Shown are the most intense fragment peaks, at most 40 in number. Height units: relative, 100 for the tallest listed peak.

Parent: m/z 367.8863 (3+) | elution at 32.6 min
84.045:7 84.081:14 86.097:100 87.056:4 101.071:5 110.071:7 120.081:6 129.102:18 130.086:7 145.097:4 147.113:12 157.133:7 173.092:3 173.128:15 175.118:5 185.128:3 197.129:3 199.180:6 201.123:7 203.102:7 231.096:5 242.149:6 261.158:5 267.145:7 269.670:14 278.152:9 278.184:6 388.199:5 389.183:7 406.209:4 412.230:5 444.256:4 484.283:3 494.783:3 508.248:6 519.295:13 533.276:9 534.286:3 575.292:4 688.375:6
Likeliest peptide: LKNQVIQMK
P(correct): 0.99
Not ruled out: none found
Mods: none; Formula: C48H88N14O13S; Bonds covered: 6 of 8; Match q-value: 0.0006; Protein: C-1-tetrahydrofolate synthase, cytoplasmic (MTHFD1, A4FUD0); Position in protein: 20-28
Assigned peaks:
- Imm-L/I, 86.097
- y1-H2O, 129.102
- Imm-K-NH3, 84.081
- y4, 519.295
- y1, 147.113
- y2, 278.152
- y3-NH3, 389.183
- Imm-Q-NH3, 84.045
- y1-NH3, 130.086
- int. IQ, 242.149
- y3-H2O, 388.199
- Imm-Q, 101.071
- y3, 406.209
- Imm-N, 87.056
- y8^2+, 494.783
- b4, 484.283

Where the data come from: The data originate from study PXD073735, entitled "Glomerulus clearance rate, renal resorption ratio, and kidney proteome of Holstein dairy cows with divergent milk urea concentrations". Source organism: Bos taurus. Sample conditions: strain: German Holstein; material: kidney cortex and medulla; medium: total mixed ration, 15% crude protein. The proteins underwent trypsin digestion. Spectrometer: Q Exactive HF.